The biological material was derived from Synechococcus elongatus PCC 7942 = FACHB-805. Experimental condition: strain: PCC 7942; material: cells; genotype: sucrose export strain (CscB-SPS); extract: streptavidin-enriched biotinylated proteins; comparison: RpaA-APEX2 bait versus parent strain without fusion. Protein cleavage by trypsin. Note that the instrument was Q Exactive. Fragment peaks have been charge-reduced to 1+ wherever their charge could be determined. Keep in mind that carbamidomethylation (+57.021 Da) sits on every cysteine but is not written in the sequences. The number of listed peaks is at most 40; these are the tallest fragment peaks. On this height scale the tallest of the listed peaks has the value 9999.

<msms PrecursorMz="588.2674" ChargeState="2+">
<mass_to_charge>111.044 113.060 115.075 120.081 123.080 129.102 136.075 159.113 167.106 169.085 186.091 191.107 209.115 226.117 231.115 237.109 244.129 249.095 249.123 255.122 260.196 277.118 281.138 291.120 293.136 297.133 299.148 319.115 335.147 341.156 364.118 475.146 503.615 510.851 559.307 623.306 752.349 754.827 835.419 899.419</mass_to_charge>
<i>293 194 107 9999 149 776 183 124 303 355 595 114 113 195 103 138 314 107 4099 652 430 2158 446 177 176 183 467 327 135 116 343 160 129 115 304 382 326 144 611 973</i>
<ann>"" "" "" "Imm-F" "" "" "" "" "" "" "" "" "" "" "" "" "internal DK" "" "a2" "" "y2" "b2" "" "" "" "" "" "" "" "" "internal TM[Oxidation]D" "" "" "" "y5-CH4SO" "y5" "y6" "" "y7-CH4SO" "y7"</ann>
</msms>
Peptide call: FEFETM[Oxidation]DKL - 99%
PTMs: oxidation on M6; Monoisotopic mass: 1174.5216 Da; Mass error: -1.2 ppm; Intensity explained: 74%; Bonds covered: 4 of 8; Protein match: Ribulose bisphosphate carboxylase large chain (cbbL, Q31NB3); Residues: 464-472; Taxon: Synechococcus elongatus; Neutral mass: 1174.520 Da